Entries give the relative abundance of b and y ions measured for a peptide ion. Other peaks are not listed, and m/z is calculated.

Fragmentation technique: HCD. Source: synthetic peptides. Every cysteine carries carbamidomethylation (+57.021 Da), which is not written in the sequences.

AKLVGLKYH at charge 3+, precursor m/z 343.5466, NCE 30
[156.077, 100] (y1)
[200.139, 16] (b2)
[224.121, 3] (y3++)
[280.663, 5] (y4++)
[309.174, 19] (y5++)
[313.223, 9] (b3)
[319.140, 75] (y2)
[358.708, 31] (y6++)
[415.250, 16] (y7++)
[447.235, 36] (y3)
[469.313, 6] (b5)
[479.298, 12] (y8++)
[560.319, 10] (y4)
[617.341, 90] (y5)
[716.409, 35] (y6)
[829.493, 6] (y7)

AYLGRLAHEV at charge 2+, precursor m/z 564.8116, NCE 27
[118.086, 2] (y1)
[235.108, 21] (b2)
[247.129, 6] (y2)
[348.192, 5] (b3)
[384.188, 12] (y3)
[441.751, 48] (b8++)
[447.761, 11] (y8++)
[506.272, 100] (b9++)
[529.293, 15] (y9++)
[674.398, 5] (b6)
[745.436, 28] (b7)
[781.432, 21] (y7)
[882.494, 29] (b8)
[894.516, 30] (y8)

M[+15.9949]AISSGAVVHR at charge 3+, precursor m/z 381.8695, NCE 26
[156.593, 4] (y2++)
[175.119, 18] (y1)
[206.127, 16] (y3++)
[219.080, 18] (b2)
[255.661, 17] (y4++)
[291.180, 5] (y5++)
[312.178, 48] (y2)
[319.690, 14] (y6++)
[332.164, 17] (b3)
[363.206, 24] (y7++)
[406.722, 54] (y8++)
[411.246, 100] (y3)
[419.196, 2] (b4)
[463.264, 17] (y9++)
[498.783, 7] (y10++)
[510.315, 40] (y4)
[563.249, 6] (b6)
[581.352, 9] (y5)
[634.286, 9] (b7)
[638.373, 23] (y6)
[725.405, 19] (y7)
[733.355, 2] (b8)
[812.437, 24] (y8)

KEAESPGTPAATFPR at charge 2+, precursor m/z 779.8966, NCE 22
[175.119, 2] (y1)
[258.145, 6] (b2)
[272.172, 7] (y2)
[329.182, 8] (b3)
[419.240, 6] (y3)
[458.225, 27] (b4)
[507.772, 5] (y10++)
[520.288, 4] (y4)
[545.257, 60] (b5)
[551.288, 4] (y11++)
[591.325, 2] (y5)
[642.309, 4] (b6)
[651.328, 2] (y13++)
[699.331, 2] (b7)
[715.849, 16] (y14++)
[759.415, 53] (y7)
[800.378, 27] (b8)
[860.462, 3] (y8)
[917.484, 6] (y9)
[1014.537, 100] (y10)
[1039.505, 2] (b11)
[1101.569, 34] (y11)
[1140.553, 2] (b12)
[1230.611, 11] (y12)
[1287.622, 4] (b13)
[1301.648, 19] (y13)
[1430.691, 12] (y14)

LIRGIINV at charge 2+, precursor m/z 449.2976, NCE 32
[118.086, 48] (y1)
[227.175, 11] (b2)
[232.129, 28] (y2)
[277.195, 3] (b5++)
[383.277, 10] (b3)
[440.298, 18] (b4)
[553.382, 100] (b5)
[666.466, 89] (b6)
[671.420, 12] (y6)
[780.509, 72] (b7)
[784.504, 10] (y7)